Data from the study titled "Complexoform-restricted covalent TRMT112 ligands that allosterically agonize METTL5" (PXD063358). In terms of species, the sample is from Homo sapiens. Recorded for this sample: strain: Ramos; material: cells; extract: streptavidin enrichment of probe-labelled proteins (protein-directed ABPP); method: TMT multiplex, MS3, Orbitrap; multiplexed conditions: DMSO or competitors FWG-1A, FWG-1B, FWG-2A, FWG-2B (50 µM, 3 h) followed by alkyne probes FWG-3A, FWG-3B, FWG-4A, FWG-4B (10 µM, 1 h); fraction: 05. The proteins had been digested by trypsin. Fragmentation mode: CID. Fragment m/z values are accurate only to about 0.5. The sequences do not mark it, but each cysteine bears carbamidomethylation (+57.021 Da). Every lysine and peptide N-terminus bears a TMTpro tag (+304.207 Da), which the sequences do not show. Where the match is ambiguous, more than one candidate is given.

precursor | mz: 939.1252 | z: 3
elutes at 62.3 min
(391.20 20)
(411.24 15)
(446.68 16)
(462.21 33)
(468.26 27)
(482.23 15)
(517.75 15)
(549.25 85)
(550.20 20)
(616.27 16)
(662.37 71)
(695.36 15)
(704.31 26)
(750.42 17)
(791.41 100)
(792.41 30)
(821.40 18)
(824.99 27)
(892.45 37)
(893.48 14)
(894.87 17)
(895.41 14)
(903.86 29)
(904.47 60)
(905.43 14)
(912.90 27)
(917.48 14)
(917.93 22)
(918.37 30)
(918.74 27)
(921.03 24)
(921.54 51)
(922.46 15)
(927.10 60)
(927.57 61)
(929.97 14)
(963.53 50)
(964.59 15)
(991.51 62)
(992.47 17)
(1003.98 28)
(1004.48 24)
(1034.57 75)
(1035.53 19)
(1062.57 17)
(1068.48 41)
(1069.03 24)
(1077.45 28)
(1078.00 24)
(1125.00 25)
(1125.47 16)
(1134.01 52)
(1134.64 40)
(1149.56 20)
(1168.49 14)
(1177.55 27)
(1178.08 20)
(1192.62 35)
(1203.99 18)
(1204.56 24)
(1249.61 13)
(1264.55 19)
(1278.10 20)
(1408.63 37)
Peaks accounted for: 391.20 = y3 +ESR; 462.21 = y4 +A; 549.25 = y5 +S; 662.37 = y6 +L; 791.41 = y7 +E; 904.47 = y8 +L; 991.51 = y9 +S; 1062.57 = y10 +A; 1149.56 = y11 +S; 1264.55 = y12 +D; 1408.63 = y14 +GS; 927.10 = y20(2+); 468.26 = b1 +Y; 750.42 = b5; 821.40 = b6 +A; 892.45 = b7 +A; 963.53 = b8 +A; 1034.57 = b9 +A; 1192.62 = b11 +GT; 1249.61 = b12 +G; 704.31 = b14(2+) +GT; 912.90 = b19(2+); 1077.45 = b22(2+) +SLE; 1134.01 = b23(2+) +L; 1177.55 = b24(2+) +S; 1278.10 = b26(2+) +AE; 917.93 = y20-18(2+); 695.36 = b14-18(2+); 824.99 = b17-18(2+); 1003.98 = b21-18(2+); 1125.00 = b23-18(2+); 550.20 = y5+i; 792.41 = y7+i; 893.48 = b7+i; 905.43 = y8+i; 964.59 = b8+i; 992.47 = y9+i; 1035.53 = b9+i
Proposed peptide: YGPGAAAAAGTGGTGSDSASLELSAESR
Confidence: 99%
Modified residues: only the fixed ones | Chemical formula: C110[13C]7H188N32[15N]2O46 | Calculated mass: 2814.3592 Da | Precursor mass error: -1.9 ppm | Intensity explained: 67% | Organism: Homo sapiens